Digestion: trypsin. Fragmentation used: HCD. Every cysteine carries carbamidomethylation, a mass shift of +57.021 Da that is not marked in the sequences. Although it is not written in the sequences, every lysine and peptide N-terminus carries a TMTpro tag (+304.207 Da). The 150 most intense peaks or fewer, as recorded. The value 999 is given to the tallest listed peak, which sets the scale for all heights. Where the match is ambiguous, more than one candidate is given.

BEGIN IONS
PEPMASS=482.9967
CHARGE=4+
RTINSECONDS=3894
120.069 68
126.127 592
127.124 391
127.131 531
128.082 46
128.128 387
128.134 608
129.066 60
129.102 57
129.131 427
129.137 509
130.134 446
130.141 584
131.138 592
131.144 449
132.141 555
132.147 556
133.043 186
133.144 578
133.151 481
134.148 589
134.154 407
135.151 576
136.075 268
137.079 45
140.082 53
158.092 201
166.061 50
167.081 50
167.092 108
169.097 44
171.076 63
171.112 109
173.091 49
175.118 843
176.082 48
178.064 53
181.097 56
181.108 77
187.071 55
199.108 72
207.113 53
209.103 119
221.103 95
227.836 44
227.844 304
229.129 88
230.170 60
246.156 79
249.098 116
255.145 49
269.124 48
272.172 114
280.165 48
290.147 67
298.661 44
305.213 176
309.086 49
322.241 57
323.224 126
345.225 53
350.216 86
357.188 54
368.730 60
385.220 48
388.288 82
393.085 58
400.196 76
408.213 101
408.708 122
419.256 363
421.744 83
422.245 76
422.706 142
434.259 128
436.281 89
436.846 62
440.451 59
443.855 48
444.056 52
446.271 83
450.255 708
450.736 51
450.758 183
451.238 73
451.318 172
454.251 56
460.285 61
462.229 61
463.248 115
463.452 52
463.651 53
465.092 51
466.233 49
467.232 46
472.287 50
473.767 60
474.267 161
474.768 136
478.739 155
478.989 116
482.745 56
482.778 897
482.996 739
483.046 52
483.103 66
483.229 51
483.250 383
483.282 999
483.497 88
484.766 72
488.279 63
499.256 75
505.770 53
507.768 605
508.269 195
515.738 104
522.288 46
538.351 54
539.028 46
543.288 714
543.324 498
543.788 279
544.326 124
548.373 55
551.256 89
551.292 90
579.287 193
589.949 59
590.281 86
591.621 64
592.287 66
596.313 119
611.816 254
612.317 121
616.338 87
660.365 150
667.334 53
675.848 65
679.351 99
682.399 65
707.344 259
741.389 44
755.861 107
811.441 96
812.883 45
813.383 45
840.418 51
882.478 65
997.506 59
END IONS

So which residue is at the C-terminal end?
R = arginine.

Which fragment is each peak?
  175.12 y1 +R
  246.16 y2 +A
  345.23 y3 +V
  446.27 y4 +T
  543.32 y5 +P
  350.22 y6²⁺ +R
  450.26 y8²⁺ +AE
  507.77 y9²⁺ +N[Deamidated]
  543.29 y10²⁺ +A
  611.82 y11²⁺ +H
  408.21 y11³⁺
  675.85 y12²⁺ +Q
  755.86 y13²⁺ +C
  419.26 b1 +N
  579.29 b2 +C
  707.34 b3 +Q
  422.71 b4²⁺ +H
  515.74 b6²⁺ +AN[Deamidated]
  551.26 b7²⁺ +A
  158.09 y1-NH3
  229.13 y2-NH3
  682.40 y6-NH3
  811.44 y7-NH3
  882.48 y8-NH3
  997.51 y9-NH3
  499.26 y9-NH3²⁺
  667.33 y12-NH3²⁺
  551.29 a2
  679.35 a3
  478.74 precursor-NH3⁴⁺
  483.00 precursor⁴⁺
  171.11 VA internal
  181.10 PT-H2O internal
  181.11 HA-CO internal
  187.07 AN[Deamidated] internal
  199.11 PT internal
  209.10 HA internal
  357.19 AER internal
  133.04 imm C(cam)
  305.21 tag ion
  126.13 reporter ion
  127.12 reporter ion
  127.13 reporter ion
  128.13 reporter ion
  128.13 reporter ion
  129.13 reporter ion
  129.14 reporter ion
  130.13 reporter ion
  130.14 reporter ion
  131.14 reporter ion
  131.14 reporter ion
  132.14 reporter ion
  132.15 reporter ion
  133.14 reporter ion
  133.15 reporter ion
  134.15 reporter ion
  134.15 reporter ion
  135.15 reporter ion
  450.76 y8²⁺ 13C
  478.99 precursor-NH3⁴⁺ 13C
  508.27 y9²⁺ 13C
  543.79 y10²⁺ 13C
  544.33 y5 13C
  612.32 y11²⁺ 13C

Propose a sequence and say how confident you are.
1. NCQHAN[Deamidated]AERPTVAR - near certain, 99%

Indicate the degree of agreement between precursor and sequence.
Theory gives m/z 482.9975; the error is then -1.6 ppm.